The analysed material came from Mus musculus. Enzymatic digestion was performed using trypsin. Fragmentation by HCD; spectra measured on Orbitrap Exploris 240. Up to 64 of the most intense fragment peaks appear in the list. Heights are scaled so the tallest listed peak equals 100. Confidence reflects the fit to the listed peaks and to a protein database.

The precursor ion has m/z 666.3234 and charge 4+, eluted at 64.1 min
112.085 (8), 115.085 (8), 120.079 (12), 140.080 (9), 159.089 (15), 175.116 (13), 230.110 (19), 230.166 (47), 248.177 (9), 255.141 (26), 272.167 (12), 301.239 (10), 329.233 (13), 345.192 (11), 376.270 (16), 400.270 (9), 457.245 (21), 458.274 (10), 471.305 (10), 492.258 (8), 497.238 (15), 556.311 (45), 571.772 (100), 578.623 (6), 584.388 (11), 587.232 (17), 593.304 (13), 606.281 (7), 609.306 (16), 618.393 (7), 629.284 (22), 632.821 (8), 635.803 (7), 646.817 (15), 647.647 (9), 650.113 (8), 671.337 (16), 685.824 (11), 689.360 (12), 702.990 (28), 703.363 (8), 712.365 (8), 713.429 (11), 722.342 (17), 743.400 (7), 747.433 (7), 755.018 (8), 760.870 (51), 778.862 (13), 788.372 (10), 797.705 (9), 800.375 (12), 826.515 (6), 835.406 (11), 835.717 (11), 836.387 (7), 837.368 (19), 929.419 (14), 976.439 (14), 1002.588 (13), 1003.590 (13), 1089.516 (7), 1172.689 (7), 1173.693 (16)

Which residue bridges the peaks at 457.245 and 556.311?
They sit 99.066 apart, and that matches valine (V) (residue mass 99.068).

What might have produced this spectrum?
- (+229.16)-DFTEDRIWLN(+0.98)GREEDVGQPR - 0.99

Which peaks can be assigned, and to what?
175.116: y1, 272.167: y2, 457.245: y4, 556.311: y5, 671.337: y6, 800.375: y7, 929.419: y8, 571.772: y10++, 629.284: y11++, 685.824: y12++, 778.862: y13++, 835.406: y14++, 609.306: y15+++, 647.647: y16+++, 345.192: b1, 492.258: b2, 593.304: b3, 722.342: b4, 837.368: b5, 497.238: b6++, 646.817: b8++, 703.363: b9++, 760.870: b10++, 578.623: b12+++, 702.990: b15+++, 755.018: b17+++, 797.705: b18+++, 255.141: y2-NH3, 976.439: b6-NH3, 1089.516: b7-NH3, 112.085: R-NH3 immonium, 120.079: F immonium, 159.089: W immonium, 230.166: cleaved tag

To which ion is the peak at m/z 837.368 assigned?
Assignment for m/z 837.368: b5, i.e. the first 5 residues (DFTED), charge 1+.

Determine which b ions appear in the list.
b1, b2, b3, b4, b5, b6, b8, b9, b10, b12, b15, b17 and b18.

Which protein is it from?
Diphosphomevalonate decarboxylase (Mvd, Q99JF5), residues 60 to 79.